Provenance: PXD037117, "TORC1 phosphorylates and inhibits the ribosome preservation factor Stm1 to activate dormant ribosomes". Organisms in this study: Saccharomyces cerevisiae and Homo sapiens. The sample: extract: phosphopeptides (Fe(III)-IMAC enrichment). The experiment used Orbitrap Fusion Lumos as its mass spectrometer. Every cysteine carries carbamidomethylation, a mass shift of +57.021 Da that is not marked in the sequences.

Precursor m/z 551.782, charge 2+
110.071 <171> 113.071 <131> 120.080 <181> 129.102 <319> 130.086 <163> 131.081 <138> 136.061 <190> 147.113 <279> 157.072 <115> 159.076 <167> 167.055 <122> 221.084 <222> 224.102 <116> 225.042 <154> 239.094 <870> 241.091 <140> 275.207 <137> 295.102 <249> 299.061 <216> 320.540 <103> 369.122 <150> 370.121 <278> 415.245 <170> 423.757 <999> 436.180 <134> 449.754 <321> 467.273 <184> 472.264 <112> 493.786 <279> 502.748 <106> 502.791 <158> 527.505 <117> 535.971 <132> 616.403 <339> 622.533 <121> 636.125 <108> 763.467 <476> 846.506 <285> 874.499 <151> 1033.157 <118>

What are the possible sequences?
AST[Phospho]FDLLKK
Est. probability: 95%

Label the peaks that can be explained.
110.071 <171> [?] 113.071 <131> [?] 120.080 <181> [immonium F] 129.102 <319> [y1-H2O] 130.086 <163> [y1-NH3] 131.081 <138> [a2] 136.061 <190> [?] 147.113 <279> [y1] 157.072 <115> [?] 159.076 <167> [b2] 167.055 <122> [?] 221.084 <222> [?] 224.102 <116> [?] 225.042 <154> [?] 239.094 <870> [?] 241.091 <140> [?] 275.207 <137> [y2] 295.102 <249> [?] 299.061 <216> [?] 320.540 <103> [?] 369.122 <150> [?] 370.121 <278> [?] 415.245 <170> [?] 423.757 <999> [y7-H3PO4++] 436.180 <134> [?] 449.754 <321> [?] 467.273 <184> [y8-H3PO4++] 472.264 <112> [?] 493.786 <279> [?] 502.748 <106> [?] 502.791 <158> [precursor-H3PO4++] 527.505 <117> [?] 535.971 <132> [?] 616.403 <339> [y5] 622.533 <121> [?] 636.125 <108> [?] 763.467 <476> [y6] 846.506 <285> [y7-H3PO4] 874.499 <151> [?] 1033.157 <118> [?]

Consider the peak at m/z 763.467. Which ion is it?
At m/z 763.467: y6, corresponding to the last 6 residues (FDLLKK), charge 1+.

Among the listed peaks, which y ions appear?
y1, y2, y5 and y6.

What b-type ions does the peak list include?
b2.